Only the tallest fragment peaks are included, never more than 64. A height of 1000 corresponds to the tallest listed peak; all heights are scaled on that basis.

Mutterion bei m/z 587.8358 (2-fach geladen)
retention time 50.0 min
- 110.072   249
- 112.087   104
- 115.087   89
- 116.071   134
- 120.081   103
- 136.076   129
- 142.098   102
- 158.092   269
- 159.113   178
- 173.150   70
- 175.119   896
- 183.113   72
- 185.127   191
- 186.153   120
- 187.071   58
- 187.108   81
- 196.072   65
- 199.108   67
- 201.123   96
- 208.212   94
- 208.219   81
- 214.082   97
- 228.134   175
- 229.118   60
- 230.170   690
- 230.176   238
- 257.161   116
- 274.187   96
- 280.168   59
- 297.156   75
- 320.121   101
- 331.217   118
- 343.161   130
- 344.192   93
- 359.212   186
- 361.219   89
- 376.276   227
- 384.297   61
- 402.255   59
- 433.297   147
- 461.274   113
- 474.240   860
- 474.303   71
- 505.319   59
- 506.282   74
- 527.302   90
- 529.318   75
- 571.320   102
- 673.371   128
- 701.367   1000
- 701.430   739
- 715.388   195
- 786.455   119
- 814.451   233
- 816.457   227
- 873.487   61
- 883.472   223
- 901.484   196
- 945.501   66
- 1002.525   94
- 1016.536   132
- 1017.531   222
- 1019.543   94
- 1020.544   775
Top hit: [+229.1629]-EDINLSVR
Conf.: 0.99
Modified residues: a TMT 6/10/11-plex tag on the N-terminus
Elemental formula: C47[13C]4H88N13[15N]O17
Precursor mass error: +1.2 ppm
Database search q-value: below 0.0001
Protein match: Pachytene checkpoint protein 2 homolog (TRIP13, Q15645)
Protein positions: 36-43
Species: Homo sapiens
Residues whose order the peaks leave open: I3-N4
Fragment annotation:
imm(R-NH3) 112.087
y1-NH3 158.092
int. SV-CO 159.113
y1 175.119
int. LS-H2O 183.113
int. SV 187.108
int. LS 201.123
int. IN 228.134
int. DI 229.118
whole tag 230.170
y2-NH3 257.161
y2 274.187
a1 331.217
int. DIN 343.161
y3-NH3 344.192
b1 359.212
y3 361.219
b2 474.240
y4 474.303
y5-NH3 571.320
a4 673.371
b4 701.367
y6 701.430
a5 786.455
b5 814.451
y7 816.457
a6 873.487
b6-H2O 883.472
b6 901.484

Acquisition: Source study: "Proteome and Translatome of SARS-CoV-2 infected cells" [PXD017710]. Species of origin: Homo sapiens. Conditions of this sample: run type: fraction series; material: cells; fraction: 2. Digestion was done with trypsin. Which instrument and fragmentation? Q Exactive HF and HCD.